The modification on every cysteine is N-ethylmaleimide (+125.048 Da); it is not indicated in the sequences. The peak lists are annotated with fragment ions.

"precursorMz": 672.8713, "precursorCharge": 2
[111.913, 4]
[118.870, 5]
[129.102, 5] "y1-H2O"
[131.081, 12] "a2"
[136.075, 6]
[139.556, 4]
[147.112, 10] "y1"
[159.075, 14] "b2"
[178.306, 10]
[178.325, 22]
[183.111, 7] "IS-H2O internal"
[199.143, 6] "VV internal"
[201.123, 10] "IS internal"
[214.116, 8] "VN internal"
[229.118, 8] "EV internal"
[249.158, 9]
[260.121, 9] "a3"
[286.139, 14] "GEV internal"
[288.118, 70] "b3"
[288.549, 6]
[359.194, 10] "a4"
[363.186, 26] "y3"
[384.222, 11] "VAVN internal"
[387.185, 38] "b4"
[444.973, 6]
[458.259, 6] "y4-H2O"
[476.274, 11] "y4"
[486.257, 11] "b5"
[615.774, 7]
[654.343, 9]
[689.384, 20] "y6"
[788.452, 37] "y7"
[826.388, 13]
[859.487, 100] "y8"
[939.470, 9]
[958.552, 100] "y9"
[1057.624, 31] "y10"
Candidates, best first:
  TGEVVAVNVISEK | 0.99
PTMs: none
Chemical formula: C58H101N15O21
Theoretical neutral mass: 1343.7296 Da
Explained intensity: 84%
Cleavage: one end was not made by the enzyme

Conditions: The study's record names Yarrowia lipolytica and Rhodotorula toruloides. Sample details: strain: IFO0880; material: cells; method: label-free data-dependent acquisition, Orbitrap Fusion Lumos. enzyme=trypsin. The fragmentation method was HCD.